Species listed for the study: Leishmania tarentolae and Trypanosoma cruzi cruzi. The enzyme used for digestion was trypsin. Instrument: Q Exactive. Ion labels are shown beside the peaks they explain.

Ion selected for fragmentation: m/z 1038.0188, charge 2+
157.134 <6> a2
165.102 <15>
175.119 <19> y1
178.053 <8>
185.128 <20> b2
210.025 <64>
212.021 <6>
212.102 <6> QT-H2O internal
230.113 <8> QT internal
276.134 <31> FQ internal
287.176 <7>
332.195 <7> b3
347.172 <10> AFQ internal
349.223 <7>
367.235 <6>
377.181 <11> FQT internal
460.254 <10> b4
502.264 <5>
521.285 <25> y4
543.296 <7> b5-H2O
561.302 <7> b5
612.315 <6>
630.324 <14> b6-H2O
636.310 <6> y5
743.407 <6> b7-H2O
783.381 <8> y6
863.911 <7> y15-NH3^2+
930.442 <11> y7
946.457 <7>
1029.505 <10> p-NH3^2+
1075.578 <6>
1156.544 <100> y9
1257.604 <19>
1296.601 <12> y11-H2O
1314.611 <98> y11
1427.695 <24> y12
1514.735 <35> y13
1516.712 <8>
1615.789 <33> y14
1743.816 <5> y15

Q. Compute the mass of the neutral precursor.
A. From (m/z − 1.00728) × 2 we get 2074.023 Da.

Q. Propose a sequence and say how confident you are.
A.
1. IAFQTSLGTPEFFDMSKR | firm, 99%

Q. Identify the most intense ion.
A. m/z 1156.544 = y9; the last 9 residues (PEFFDMSKR), charge 1+.

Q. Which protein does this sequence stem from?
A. Chromosome passenger complex (CPC) protein INCENP N terminal (C4B63_2g152, A0A2V2W2H3, Trypanosoma cruzi), residues 236 to 253 (not unique: other genes encoding it, 2).